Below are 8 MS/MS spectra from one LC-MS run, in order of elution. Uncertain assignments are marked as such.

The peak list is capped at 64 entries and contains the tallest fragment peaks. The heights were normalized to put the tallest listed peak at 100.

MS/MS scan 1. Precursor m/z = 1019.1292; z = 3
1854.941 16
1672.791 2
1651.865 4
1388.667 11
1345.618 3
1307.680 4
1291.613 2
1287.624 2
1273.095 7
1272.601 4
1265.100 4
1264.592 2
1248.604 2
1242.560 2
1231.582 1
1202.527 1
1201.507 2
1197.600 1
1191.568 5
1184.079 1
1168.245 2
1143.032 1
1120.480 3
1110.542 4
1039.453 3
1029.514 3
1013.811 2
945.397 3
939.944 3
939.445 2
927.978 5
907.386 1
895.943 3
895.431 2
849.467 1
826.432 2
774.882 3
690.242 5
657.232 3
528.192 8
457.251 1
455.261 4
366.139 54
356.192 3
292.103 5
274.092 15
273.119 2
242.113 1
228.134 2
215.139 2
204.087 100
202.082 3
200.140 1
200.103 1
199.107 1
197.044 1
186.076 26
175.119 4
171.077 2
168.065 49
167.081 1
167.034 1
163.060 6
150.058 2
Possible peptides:
#1 NLQVYNATSNSLTVK carrying about 1404 Da of N-glycan of unsettled composition (confidence 90%)
Fragment ions:
1854.941 16 = Y1
1672.791 2 = ?
1651.865 4 = Y0
1388.667 11 = b13-18
1345.618 3 = ?
1307.680 4 = ?
1291.613 2 = ?
1287.624 2 = b12-18
1273.095 7 = Y5(2+) iso1
1272.601 4 = Y5(2+)
1265.100 4 = ?
1264.592 2 = ?
1248.604 2 = ?
1242.560 2 = ?
1231.582 1 = ?
1202.527 1 = ?
1201.507 2 = ?
1197.600 1 = y11
1191.568 5 = Y4(2+)
1184.079 1 = ?
1168.245 2 = ?
1143.032 1 = ?
1120.480 3 = ?
1110.542 4 = Y3(2+)
1039.453 3 = ?
1029.514 3 = Y2(2+)
1013.811 2 = ?
945.397 3 = ?
939.944 3 = ?
939.445 2 = ?
927.978 5 = Y1(2+)
907.386 1 = ?
895.943 3 = ?
895.431 2 = ?
849.467 1 = y8
826.432 2 = Y0(2+)
774.882 3 = ?
690.242 5 = ?
657.232 3 = ?
528.192 8 = oxonium Hex2HexNAc
457.251 1 = ?
455.261 4 = b4
366.139 54 = oxonium HexHexNAc
356.192 3 = b3
292.103 5 = ?
274.092 15 = ?
273.119 2 = ?
242.113 1 = ?
228.134 2 = b2
215.139 2 = int LT
204.087 100 = oxonium HexNAc
202.082 3 = int SN
200.140 1 = a2
200.103 1 = ?
199.107 1 = ?
197.044 1 = ?
186.076 26 = oxonium HexNAc-H2O
175.119 4 = ?
171.077 2 = ?
168.065 49 = oxonium HexNAc-2H2O
167.081 1 = ?
167.034 1 = ?
163.060 6 = ?
150.058 2 = ?

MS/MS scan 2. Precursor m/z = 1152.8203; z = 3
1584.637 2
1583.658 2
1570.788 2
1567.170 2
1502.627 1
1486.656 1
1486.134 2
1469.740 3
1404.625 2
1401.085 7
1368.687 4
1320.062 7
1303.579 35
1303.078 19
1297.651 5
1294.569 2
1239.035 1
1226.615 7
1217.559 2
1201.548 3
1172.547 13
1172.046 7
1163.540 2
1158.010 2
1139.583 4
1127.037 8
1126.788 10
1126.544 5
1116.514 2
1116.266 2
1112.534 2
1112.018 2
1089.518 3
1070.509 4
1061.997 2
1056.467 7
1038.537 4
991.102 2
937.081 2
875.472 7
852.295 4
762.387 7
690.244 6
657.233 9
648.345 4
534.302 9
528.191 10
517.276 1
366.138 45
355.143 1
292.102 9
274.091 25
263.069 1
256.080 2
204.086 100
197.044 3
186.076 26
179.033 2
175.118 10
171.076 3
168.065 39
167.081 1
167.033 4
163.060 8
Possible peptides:
#1 M[+15.9949]DPPC[+57.0215]TNTTAASTYLNNPYVR carrying about 1054 Da of N-glycan of unsettled composition (confidence 90%)
Fragment ions:
1584.637 2 = ?
1583.658 2 = ?
1570.788 2 = y14
1567.170 2 = ?
1502.627 1 = ?
1486.656 1 = ?
1486.134 2 = ?
1469.740 3 = y13
1404.625 2 = Y2(2+)
1401.085 7 = ?
1368.687 4 = y12
1320.062 7 = ?
1303.579 35 = Y1(2+) iso1
1303.078 19 = Y1(2+)
1297.651 5 = y11
1294.569 2 = ?
1239.035 1 = ?
1226.615 7 = y10
1217.559 2 = ?
1201.548 3 = Y0(2+)
1172.547 13 = ?
1172.046 7 = ?
1163.540 2 = ?
1158.010 2 = ?
1139.583 4 = y9
1127.037 8 = ?
1126.788 10 = ?
1126.544 5 = ?
1116.514 2 = ?
1116.266 2 = ?
1112.534 2 = ?
1112.018 2 = ?
1089.518 3 = ?
1070.509 4 = y19(2+)
1061.997 2 = y19-17(2+)
1056.467 7 = ?
1038.537 4 = y8
991.102 2 = ?
937.081 2 = ?
875.472 7 = y7
852.295 4 = ?
762.387 7 = y6
690.244 6 = ?
657.233 9 = ?
648.345 4 = y5
534.302 9 = y4
528.191 10 = oxonium Hex2HexNAc
517.276 1 = y4-17
366.138 45 = oxonium HexHexNAc
355.143 1 = int PPC[+57.0215]
292.102 9 = ?
274.091 25 = ?
263.069 1 = b2
256.080 2 = ?
204.086 100 = oxonium HexNAc
197.044 3 = ?
186.076 26 = oxonium HexNAc-H2O
179.033 2 = ?
175.118 10 = y1
171.076 3 = ?
168.065 39 = oxonium HexNAc-2H2O
167.081 1 = ?
167.033 4 = ?
163.060 8 = ?

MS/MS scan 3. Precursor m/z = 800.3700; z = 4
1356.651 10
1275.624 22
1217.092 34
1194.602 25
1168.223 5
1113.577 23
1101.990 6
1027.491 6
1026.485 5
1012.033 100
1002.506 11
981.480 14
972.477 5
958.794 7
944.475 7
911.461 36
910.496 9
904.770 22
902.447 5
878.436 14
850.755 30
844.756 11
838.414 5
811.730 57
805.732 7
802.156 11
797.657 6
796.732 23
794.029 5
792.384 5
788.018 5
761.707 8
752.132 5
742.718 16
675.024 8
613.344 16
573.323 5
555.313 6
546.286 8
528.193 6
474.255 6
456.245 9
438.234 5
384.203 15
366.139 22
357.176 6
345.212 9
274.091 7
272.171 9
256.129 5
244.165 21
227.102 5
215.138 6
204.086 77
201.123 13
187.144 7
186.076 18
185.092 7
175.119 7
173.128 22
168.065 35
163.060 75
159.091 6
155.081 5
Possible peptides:
#1 VFHIHN[+1378.4757]ESWVLLTPK (confidence 90%)
Fragment ions:
1356.651 10 = Y5(2+)
1275.624 22 = Y4(2+)
1217.092 34 = ?
1194.602 25 = Y3(2+)
1168.223 5 = ?
1113.577 23 = Y2(2+)
1101.990 6 = ?
1027.491 6 = ?
1026.485 5 = ?
1012.033 100 = Y1(2+)
1002.506 11 = ?
981.480 14 = ?
972.477 5 = ?
958.794 7 = ?
944.475 7 = ?
911.461 36 = ?
910.496 9 = Y0(2+)
904.770 22 = Y5(3+)
902.447 5 = ?
878.436 14 = ?
850.755 30 = Y4(3+)
844.756 11 = ?
838.414 5 = ?
811.730 57 = ?
805.732 7 = ?
802.156 11 = ?
797.657 6 = ?
796.732 23 = Y3(3+)
794.029 5 = ?
792.384 5 = ?
788.018 5 = ?
761.707 8 = ?
752.132 5 = ?
742.718 16 = Y2(3+)
675.024 8 = Y1(3+)
613.344 16 = ?
573.323 5 = ?
555.313 6 = ?
546.286 8 = ?
528.193 6 = oxonium Hex2HexNAc
474.255 6 = ?
456.245 9 = ?
438.234 5 = ?
384.203 15 = b3
366.139 22 = oxonium HexHexNAc
357.176 6 = ?
345.212 9 = y3
274.091 7 = ?
272.171 9 = ?
256.129 5 = ?
244.165 21 = y2
227.102 5 = ?
215.138 6 = int LT
204.086 77 = oxonium HexNAc
201.123 13 = ?
187.144 7 = int LT-28
186.076 18 = oxonium HexNAc-H2O
185.092 7 = ?
175.119 7 = ?
173.128 22 = ?
168.065 35 = oxonium HexNAc-2H2O
163.060 75 = ?
159.091 6 = imm W
155.081 5 = ?

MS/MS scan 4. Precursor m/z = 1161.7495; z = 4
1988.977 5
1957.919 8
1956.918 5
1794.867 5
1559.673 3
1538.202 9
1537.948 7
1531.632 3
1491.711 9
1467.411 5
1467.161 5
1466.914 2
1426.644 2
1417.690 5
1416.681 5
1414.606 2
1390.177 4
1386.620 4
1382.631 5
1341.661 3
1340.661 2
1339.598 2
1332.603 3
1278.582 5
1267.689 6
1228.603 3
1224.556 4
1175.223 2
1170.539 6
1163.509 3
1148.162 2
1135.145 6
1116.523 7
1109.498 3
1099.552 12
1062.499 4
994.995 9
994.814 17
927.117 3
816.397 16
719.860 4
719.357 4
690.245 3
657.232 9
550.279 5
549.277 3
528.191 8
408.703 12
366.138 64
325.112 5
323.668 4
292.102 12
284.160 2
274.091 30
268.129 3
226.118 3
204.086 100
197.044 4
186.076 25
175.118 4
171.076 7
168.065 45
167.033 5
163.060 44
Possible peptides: none found

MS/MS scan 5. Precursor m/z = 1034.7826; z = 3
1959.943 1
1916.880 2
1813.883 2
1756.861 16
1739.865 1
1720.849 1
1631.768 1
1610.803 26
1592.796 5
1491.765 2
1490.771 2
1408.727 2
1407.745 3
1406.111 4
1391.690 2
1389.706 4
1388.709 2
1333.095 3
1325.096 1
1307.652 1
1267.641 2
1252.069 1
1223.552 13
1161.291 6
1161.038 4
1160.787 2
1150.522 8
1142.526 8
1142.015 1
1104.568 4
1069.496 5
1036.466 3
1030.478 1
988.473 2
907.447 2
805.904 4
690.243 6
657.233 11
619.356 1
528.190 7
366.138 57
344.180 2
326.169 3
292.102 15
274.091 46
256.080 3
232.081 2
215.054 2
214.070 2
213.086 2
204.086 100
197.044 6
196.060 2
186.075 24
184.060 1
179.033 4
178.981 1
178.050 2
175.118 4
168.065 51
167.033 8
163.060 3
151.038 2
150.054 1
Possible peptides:
#1 ETIYPN[+1694.6027]ASLLMR (confidence 90%)
Fragment ions:
1959.943 1 = Y2+Fuc
1916.880 2 = ?
1813.883 2 = Y2
1756.861 16 = Y1+Fuc
1739.865 1 = ?
1720.849 1 = ?
1631.768 1 = ?
1610.803 26 = Y1
1592.796 5 = ?
1491.765 2 = ?
1490.771 2 = ?
1408.727 2 = ?
1407.745 3 = Y0
1406.111 4 = ?
1391.690 2 = ?
1389.706 4 = ?
1388.709 2 = ?
1333.095 3 = ?
1325.096 1 = ?
1307.652 1 = ?
1267.641 2 = ?
1252.069 1 = ?
1223.552 13 = ?
1161.291 6 = ?
1161.038 4 = ?
1160.787 2 = ?
1150.522 8 = Y5(2+)
1142.526 8 = ?
1142.015 1 = ?
1104.568 4 = ?
1069.496 5 = Y4(2+)
1036.466 3 = ?
1030.478 1 = ?
988.473 2 = Y3(2+)
907.447 2 = Y2(2+)
805.904 4 = Y1(2+)
690.243 6 = ?
657.233 11 = oxonium HexHexNAcNeuAc
619.356 1 = y5
528.190 7 = oxonium Hex2HexNAc
366.138 57 = oxonium HexHexNAc
344.180 2 = b3
326.169 3 = b3-18
292.102 15 = oxonium NeuAc
274.091 46 = oxonium NeuAc-H2O
256.080 3 = ?
232.081 2 = ?
215.054 2 = ?
214.070 2 = ?
213.086 2 = b2-18
204.086 100 = oxonium HexNAc
197.044 6 = ?
196.060 2 = ?
186.075 24 = oxonium HexNAc-H2O
184.060 1 = ?
179.033 4 = ?
178.981 1 = ?
178.050 2 = ?
175.118 4 = y1
168.065 51 = oxonium HexNAc-2H2O
167.033 8 = ?
163.060 3 = ?
151.038 2 = ?
150.054 1 = ?

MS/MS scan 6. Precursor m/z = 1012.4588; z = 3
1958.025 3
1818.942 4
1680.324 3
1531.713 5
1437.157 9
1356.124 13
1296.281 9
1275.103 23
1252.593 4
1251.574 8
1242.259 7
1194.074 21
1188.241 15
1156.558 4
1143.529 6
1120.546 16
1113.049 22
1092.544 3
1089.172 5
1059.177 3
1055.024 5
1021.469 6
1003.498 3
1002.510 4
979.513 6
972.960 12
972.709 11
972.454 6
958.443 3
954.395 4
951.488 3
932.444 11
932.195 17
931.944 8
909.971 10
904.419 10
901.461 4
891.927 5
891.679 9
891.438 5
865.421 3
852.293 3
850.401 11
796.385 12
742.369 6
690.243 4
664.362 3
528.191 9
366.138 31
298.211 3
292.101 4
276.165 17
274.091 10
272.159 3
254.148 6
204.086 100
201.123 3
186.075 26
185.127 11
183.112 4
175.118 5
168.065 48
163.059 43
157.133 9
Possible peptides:
#1 LSALDNLLNHSSM[+15.9949]FLK carrying about 1216 Da of N-glycan of unsettled composition (confidence 90%)
Fragment ions:
1958.025 3 = ?
1818.942 4 = Y0
1680.324 3 = ?
1531.713 5 = ?
1437.157 9 = ?
1356.124 13 = Y5(2+)
1296.281 9 = ?
1275.103 23 = Y4(2+)
1252.593 4 = ?
1251.574 8 = ?
1242.259 7 = ?
1194.074 21 = Y3(2+)
1188.241 15 = ?
1156.558 4 = ?
1143.529 6 = ?
1120.546 16 = ?
1113.049 22 = Y2(2+)
1092.544 3 = y9
1089.172 5 = ?
1059.177 3 = ?
1055.024 5 = ?
1021.469 6 = ?
1003.498 3 = ?
1002.510 4 = ?
979.513 6 = ?
972.960 12 = ?
972.709 11 = ?
972.454 6 = ?
958.443 3 = ?
954.395 4 = ?
951.488 3 = ?
932.444 11 = ?
932.195 17 = ?
931.944 8 = ?
909.971 10 = Y0(2+)
904.419 10 = Y5(3+)
901.461 4 = ?
891.927 5 = ?
891.679 9 = ?
891.438 5 = ?
865.421 3 = y7
852.293 3 = ?
850.401 11 = Y4(3+)
796.385 12 = Y3(3+)
742.369 6 = Y2(3+)
690.243 4 = ?
664.362 3 = y6-64
528.191 9 = oxonium Hex2HexNAc
366.138 31 = oxonium HexHexNAc
298.211 3 = ?
292.101 4 = ?
276.165 17 = ?
274.091 10 = ?
272.159 3 = b3
254.148 6 = b3-18
204.086 100 = oxonium HexNAc
201.123 3 = b2
186.075 26 = oxonium HexNAc-H2O
185.127 11 = int AL
183.112 4 = b2-18
175.118 5 = ?
168.065 48 = oxonium HexNAc-2H2O
163.059 43 = ?
157.133 9 = int AL-28

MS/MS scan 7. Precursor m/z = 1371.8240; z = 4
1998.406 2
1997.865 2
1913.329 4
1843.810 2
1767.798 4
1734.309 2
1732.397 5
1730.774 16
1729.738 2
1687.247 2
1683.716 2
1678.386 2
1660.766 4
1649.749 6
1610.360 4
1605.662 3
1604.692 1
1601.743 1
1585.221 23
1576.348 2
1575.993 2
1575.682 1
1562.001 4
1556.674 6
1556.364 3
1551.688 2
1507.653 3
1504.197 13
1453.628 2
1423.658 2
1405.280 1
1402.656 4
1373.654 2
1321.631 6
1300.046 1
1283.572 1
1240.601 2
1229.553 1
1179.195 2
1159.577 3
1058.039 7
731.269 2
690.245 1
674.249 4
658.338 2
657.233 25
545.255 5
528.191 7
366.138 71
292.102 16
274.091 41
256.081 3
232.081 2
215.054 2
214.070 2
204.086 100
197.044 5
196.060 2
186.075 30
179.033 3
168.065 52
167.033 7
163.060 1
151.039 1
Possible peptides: none found

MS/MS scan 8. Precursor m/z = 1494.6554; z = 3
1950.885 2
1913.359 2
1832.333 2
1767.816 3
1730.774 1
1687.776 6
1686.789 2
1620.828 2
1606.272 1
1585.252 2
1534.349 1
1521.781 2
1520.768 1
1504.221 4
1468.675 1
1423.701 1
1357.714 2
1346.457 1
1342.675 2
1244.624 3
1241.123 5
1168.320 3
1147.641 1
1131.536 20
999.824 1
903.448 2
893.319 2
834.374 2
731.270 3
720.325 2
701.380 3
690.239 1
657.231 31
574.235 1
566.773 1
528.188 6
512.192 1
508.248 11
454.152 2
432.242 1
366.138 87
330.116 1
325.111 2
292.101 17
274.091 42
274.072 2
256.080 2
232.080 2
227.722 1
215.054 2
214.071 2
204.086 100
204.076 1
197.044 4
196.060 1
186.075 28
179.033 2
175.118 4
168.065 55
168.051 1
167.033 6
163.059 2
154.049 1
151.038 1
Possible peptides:
#1 LLNTTDVYLLPSLNPDGFER plus an N-glycan near 2205 Da; its composition is open (confidence 90%)
Fragment ions:
1950.885 2 = ?
1913.359 2 = ?
1832.333 2 = ?
1767.816 3 = ?
1730.774 1 = ?
1687.776 6 = ?
1686.789 2 = ?
1620.828 2 = ?
1606.272 1 = ?
1585.252 2 = Y5(2+)
1534.349 1 = ?
1521.781 2 = y13 iso1
1520.768 1 = y13
1504.221 4 = Y4(2+)
1468.675 1 = ?
1423.701 1 = ?
1357.714 2 = y12
1346.457 1 = ?
1342.675 2 = ?
1244.624 3 = y11
1241.123 5 = ?
1168.320 3 = ?
1147.641 1 = ?
1131.536 20 = y10
999.824 1 = ?
903.448 2 = b8-17
893.319 2 = ?
834.374 2 = y7
731.270 3 = ?
720.325 2 = y6
701.380 3 = ?
690.239 1 = ?
657.231 31 = oxonium HexHexNAcNeuAc
574.235 1 = ?
566.773 1 = ?
528.188 6 = oxonium Hex2HexNAc
512.192 1 = ?
508.248 11 = y4
454.152 2 = ?
432.242 1 = ?
366.138 87 = oxonium HexHexNAc
330.116 1 = ?
325.111 2 = ?
292.101 17 = oxonium NeuAc
274.091 42 = oxonium NeuAc-H2O
274.072 2 = ?
256.080 2 = ?
232.080 2 = ?
227.722 1 = ?
215.054 2 = ?
214.071 2 = ?
204.086 100 = oxonium HexNAc
204.076 1 = ?
197.044 4 = ?
196.060 1 = ?
186.075 28 = oxonium HexNAc-H2O
179.033 2 = ?
175.118 4 = y1
168.065 55 = oxonium HexNAc-2H2O
168.051 1 = ?
167.033 6 = ?
163.059 2 = ?
154.049 1 = ?
151.038 1 = ?

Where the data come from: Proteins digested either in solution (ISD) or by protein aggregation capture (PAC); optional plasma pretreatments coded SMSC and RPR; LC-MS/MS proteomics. The digest was prepared with trypsin. The data were collected using HCD fragmentation.